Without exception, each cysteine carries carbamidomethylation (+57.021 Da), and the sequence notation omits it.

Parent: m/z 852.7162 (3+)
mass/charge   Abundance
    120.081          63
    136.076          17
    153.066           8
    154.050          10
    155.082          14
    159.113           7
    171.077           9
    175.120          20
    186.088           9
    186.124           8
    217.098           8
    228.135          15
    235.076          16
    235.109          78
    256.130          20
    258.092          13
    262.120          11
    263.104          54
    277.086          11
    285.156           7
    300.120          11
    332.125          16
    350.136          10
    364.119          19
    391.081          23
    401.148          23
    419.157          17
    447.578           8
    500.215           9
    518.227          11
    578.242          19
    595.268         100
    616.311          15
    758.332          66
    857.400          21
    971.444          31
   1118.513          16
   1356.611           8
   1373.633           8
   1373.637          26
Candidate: DFSSVQGVSM[Oxidation]EPGTFNVYPCYR
Posterior probability: 90%
Close rivals: -
Elemental formula: C112H162N28O37S2
Error: +6.7 ppm
Cleavages seen: 9 of 21
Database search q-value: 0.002
Protein match: Collagen alpha-1(XIV) chain (COL14A1, A0A9L0RD15)
Protein positions: 1242-1263
Protein's organism: Equus caballus
Order taken from the database: D1-F2, S4-E11, P12-T14, P19-Y21
Explained peaks:
595.268,y_4
235.109,a_2
758.332,y_5
120.081,Imm-F
263.104,b_2
971.444,y_7
857.400,y_6
175.120,y_1
256.130,PGT internal
578.242,y_4-17
364.119,SM[Oxidation]E internal
136.076,Imm-Y
419.157,b_4-18
332.125,b_3-18
1118.513,y_8
235.076,SM[Oxidation] internal
228.135,VQ internal
616.311,PGTFNV internal
155.082,PG internal
258.092,PC internal
277.086,M[Oxidation]E internal
518.227,b_5-18
262.120,FN internal
350.136,b_3
186.088,QG internal
1356.611,y_11-17
1373.633,y_11
285.156,VQG internal

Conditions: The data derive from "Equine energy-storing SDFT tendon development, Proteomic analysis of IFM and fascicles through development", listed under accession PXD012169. Sample species: Equus caballus. Sample details: material: superficial digital flexor tendon interfascicular matrix; time: 0 days (not weight-bearing). The digesting enzyme was trypsin. For these measurements the instrument was Q Exactive.